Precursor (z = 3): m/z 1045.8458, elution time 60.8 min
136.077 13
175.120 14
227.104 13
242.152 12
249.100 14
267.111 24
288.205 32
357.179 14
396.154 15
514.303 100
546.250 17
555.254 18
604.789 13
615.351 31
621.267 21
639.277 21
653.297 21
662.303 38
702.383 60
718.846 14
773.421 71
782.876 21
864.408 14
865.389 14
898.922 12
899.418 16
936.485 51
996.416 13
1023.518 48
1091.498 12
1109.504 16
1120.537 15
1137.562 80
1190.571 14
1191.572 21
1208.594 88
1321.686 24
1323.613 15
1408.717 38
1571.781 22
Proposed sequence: EHEKDPEMLVDLQYSLANSYASTPELR (prob. 0.99)
Elemental formula: C136H211N35O48S
Precursor error: +9.2 ppm
Intensity explained: 97%
Backbone bonds with an ion: 21 of 26
Protein's organism: Homo sapiens
Residues whose order the peaks leave open: E1-H2, K4-D5, P6-M8, P24-E25
Peak identities:
514.303	y4
1208.594	y11
1137.562	y10
773.421	y7
702.383	y6
936.485	y8
1023.518	y9
1408.717	y13
662.303	b11 2+
288.205	y2
615.351	y5
1321.686	y12
267.111	b2
1571.781	y14
653.297	b11-H2O 2+
1191.572	y11-NH3
639.277	b5
621.267	b5-H2O
782.876	b13 2+
555.254	b9 2+
546.250	b9-H2O 2+
1109.504	b9
899.418	b15-NH3 2+
396.154	b3
1120.537	y10-NH3
1190.571	b10-H2O
249.100	b2-H2O
864.408	b14 2+
357.179	internal-DLQ
718.846	b12 2+
175.120	y1
996.416	b8
604.789	b10 2+
136.077	imm(Y)
227.104	internal-PE
1091.498	b9-H2O
898.922	b15-H2O 2+
242.152	internal-LQ

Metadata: The sample comes from Homo sapiens. Protein digestion was performed with trypsin. Fragmented using HCD.